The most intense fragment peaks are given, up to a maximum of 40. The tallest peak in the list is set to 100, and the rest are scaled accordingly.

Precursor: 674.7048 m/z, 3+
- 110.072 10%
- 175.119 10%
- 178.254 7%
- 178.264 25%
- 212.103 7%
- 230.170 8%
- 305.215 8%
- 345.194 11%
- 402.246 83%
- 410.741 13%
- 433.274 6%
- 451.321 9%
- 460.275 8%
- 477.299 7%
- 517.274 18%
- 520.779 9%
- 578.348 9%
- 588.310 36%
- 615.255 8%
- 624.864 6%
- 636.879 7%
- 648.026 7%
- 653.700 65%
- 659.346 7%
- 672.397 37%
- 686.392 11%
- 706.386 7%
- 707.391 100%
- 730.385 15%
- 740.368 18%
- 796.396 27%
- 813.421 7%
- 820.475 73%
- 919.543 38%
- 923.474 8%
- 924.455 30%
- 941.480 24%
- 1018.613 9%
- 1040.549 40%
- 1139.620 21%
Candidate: [TMTpro]-TATEIVVQM[Oxidation]AAANGIGR
Confidence: secure
Monoisotopic mass: 2021.0900 Da; Bonds covered: 8 of 16; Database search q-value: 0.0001; Order not fixed by the main ion series: T1-A2, Q8-N13, G14-G16
Explained peaks:
m/z 707.391: b4
m/z 402.246: y4
m/z 820.475: b5
m/z 919.543: b6
m/z 175.119: y1
m/z 1018.613: b7
m/z 578.348: b3
m/z 305.215: cleaved tag
m/z 477.299: b2

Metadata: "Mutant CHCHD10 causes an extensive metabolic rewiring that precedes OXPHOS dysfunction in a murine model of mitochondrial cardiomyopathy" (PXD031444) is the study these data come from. Organism: Mus musculus. Sample conditions: material: heart. Digestion of the proteins employed trypsin. MS2 spectra: HCD, acquired on Orbitrap Fusion Lumos.